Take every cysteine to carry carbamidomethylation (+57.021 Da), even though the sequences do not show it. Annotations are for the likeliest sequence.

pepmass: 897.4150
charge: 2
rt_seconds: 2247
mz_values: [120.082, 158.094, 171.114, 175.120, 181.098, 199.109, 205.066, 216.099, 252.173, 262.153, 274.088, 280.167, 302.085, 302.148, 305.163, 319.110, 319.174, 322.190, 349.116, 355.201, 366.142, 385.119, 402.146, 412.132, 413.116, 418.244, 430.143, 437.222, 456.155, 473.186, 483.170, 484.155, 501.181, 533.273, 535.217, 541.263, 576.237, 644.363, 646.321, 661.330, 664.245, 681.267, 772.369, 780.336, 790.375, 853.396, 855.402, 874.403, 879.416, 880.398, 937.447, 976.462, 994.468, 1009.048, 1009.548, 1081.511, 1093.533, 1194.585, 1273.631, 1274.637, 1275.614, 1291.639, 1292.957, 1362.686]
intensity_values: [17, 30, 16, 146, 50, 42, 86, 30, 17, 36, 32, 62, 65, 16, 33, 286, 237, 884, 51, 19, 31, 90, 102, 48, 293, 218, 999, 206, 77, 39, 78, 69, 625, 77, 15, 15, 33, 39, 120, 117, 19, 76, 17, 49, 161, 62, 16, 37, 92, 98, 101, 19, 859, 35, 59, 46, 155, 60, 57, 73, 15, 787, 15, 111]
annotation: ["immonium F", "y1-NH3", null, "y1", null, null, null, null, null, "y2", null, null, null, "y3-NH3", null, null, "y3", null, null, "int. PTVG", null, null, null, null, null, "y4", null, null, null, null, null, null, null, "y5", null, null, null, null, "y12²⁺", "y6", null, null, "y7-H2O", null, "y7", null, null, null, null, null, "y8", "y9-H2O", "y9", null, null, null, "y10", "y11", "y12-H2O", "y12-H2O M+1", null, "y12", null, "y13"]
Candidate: [+42.0106]-M[+15.9949]NQAPTVGFEQDVGSR (0.99)
Modifications: acetylation on the N-terminus and oxidation on M1
Formula: C74H116N22O28S
Theoretical neutral mass: 1792.8050 Da
Precursor error: +5.8 ppm
Matched intensity: 41%
Bond coverage: 13 of 15
Protein match: CMP-N-acetylneuraminate-beta-galactosamide-alpha-2,3-sialyltransferase 2 (ST3GAL2, Q16842)
Order taken from the database: M1-Q3

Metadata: The biological source of the sample is Homo sapiens. The protease here was trypsin. Fragment ions were generated by HCD.